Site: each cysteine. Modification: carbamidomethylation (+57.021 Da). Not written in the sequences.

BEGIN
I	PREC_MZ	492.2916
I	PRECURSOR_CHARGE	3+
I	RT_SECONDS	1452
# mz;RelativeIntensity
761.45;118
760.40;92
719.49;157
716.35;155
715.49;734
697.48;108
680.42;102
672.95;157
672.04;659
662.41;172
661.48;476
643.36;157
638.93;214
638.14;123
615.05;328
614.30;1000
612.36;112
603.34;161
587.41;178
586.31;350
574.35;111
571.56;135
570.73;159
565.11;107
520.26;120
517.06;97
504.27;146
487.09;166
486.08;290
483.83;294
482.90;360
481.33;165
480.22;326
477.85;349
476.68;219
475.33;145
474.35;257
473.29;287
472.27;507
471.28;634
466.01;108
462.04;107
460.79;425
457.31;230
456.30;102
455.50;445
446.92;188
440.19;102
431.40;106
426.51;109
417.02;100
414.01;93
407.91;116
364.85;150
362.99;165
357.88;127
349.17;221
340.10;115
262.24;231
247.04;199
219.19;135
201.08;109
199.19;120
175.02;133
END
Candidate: TPK[Label:13C(6)]GPSSVEDIK[Label:13C(6)]AK[Label:13C(6)] (very high, 99%)
Share of listed intensity explained: 23%; Cleavages seen: 6 of 13; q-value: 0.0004; Taxon: Mus musculus
Assigned peaks: b2 199.19 | y7²⁺ 407.91 | y4 471.28 | b6 574.35 | y5 586.31 | y5+i 587.41 | y12²⁺ 638.93 | b7 661.48 | b7+i 662.41 | y6 715.49 | y6+i 716.35 | b8 760.40

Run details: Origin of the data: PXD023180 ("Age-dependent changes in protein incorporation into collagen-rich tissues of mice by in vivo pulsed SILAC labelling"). This one is from Mus musculus. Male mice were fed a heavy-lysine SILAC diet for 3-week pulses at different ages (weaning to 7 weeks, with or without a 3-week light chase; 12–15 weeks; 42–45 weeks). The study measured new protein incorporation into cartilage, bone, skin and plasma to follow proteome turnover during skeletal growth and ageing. The sample: treatment: pulsed SILAC heavy lysine diet. Protease: trypsin. The technique used to fragment the peptides was CID. Expect fragment mass errors of up to 0.5 m/z.